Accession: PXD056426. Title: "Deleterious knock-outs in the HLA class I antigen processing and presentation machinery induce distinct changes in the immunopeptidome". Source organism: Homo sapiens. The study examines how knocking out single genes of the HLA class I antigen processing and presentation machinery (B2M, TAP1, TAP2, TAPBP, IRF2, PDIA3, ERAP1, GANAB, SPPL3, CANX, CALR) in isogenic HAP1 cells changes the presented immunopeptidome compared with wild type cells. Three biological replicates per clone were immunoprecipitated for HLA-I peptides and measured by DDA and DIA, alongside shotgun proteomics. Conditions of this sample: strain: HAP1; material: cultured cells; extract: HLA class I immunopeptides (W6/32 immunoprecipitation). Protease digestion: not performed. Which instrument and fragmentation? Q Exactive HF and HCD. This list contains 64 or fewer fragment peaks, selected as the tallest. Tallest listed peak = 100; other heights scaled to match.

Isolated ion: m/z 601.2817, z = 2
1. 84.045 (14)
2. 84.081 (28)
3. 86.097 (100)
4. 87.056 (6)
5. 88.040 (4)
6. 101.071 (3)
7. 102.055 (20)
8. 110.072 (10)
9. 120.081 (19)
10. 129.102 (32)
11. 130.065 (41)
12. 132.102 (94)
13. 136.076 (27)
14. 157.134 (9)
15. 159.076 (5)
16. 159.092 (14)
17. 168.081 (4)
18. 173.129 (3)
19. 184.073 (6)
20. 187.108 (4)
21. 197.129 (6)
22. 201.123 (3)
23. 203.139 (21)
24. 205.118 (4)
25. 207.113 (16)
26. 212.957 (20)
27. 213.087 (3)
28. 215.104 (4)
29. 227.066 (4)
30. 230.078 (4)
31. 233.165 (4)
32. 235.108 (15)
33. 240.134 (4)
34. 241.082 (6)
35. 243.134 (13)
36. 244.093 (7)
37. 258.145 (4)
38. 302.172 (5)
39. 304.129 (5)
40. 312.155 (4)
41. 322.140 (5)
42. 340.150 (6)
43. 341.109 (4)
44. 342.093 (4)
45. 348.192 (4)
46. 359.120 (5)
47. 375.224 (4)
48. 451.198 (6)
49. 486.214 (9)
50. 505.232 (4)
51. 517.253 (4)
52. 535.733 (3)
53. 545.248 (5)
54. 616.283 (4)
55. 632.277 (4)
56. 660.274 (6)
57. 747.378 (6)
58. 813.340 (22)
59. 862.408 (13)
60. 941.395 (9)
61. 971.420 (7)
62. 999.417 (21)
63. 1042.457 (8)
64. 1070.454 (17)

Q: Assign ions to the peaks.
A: 132.102 (y(1) +L), 203.139 (y(2) +A), 747.378 (y(6)), 862.408 (y(7) +D), 241.082 (b(2) +[-17.0265]-QE), 340.150 (b(3) +V), 813.340 (b(7)), 999.417 (b(8) +W), 1070.454 (b(9) +A), 535.733 (b(9)^2+), 322.140 (b(3)-18), 84.045 (a(1)), 213.087 (a(2)), 312.155 (a(3)), 971.420 (a(8)), 1042.457 (a(9)), 187.108 (int VD-28), 215.104 (int VD), 545.248 (int SRDW), 86.097 (imm L/I), 88.040 (imm D), 101.071 (imm Q), 102.055 (imm E), 159.092 (imm W)

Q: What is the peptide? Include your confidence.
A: [-17.0265]-QEVDSRDWAL (99%)